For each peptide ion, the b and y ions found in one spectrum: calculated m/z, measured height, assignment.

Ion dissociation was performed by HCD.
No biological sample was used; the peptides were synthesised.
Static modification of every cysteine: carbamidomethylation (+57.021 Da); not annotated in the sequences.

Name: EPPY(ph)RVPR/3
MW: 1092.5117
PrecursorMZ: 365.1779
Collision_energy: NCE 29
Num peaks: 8
175.119 3 y(1)
264.174 2 y(4)++
272.172 7 y(2)
371.240 2 y(3)
385.689 9 y(5)++
434.215 100 y(6)++
482.742 2 y(7)++
770.371 1 y(5)

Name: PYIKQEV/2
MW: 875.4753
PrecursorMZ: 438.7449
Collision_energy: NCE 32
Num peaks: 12
118.086 50 y(1)
261.123 100 b(2)
315.684 8 b(5)++
374.207 30 b(3)
375.187 19 y(3)
380.205 10 b(6)++
502.302 9 b(4)
503.282 65 y(4)
616.366 51 y(5)
630.361 14 b(5)
759.404 9 b(6)
779.430 44 y(6)

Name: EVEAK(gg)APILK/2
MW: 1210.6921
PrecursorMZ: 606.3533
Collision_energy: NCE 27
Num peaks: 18
147.113 64 y(1)
229.118 29 b(2)
260.197 50 y(2)
358.161 16 b(3)
373.281 6 y(3)
392.258 6 y(6)++
427.777 28 y(7)++
470.334 87 y(4)
492.298 36 y(8)++
541.371 100 y(5)
541.832 15 y(9)++
671.336 10 b(5)
742.373 9 b(6)
783.509 59 y(6)
854.546 60 y(7)
952.510 12 b(8)
983.588 90 y(8)
1065.594 7 b(9)

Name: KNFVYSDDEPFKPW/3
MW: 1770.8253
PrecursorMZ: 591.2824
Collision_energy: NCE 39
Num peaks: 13
205.097 11 y(1)
243.145 8 b(2)
302.150 100 y(2)
337.687 30 y(5)++
390.214 8 b(3)
430.245 14 y(3)
489.282 18 b(4)
577.313 8 y(4)
652.345 6 b(5)
674.366 12 y(5)
739.377 2 b(6)
854.404 3 b(7)
969.431 6 b(8)

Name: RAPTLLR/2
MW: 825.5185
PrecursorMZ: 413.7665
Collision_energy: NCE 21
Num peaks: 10
175.119 100 y(1)
228.146 11 b(2)
288.203 3 y(2)
300.197 11 y(5)++
326.711 4 b(6)++
426.246 5 b(4)
539.330 51 b(5)
599.388 33 y(5)
652.414 98 b(6)
670.425 47 y(6)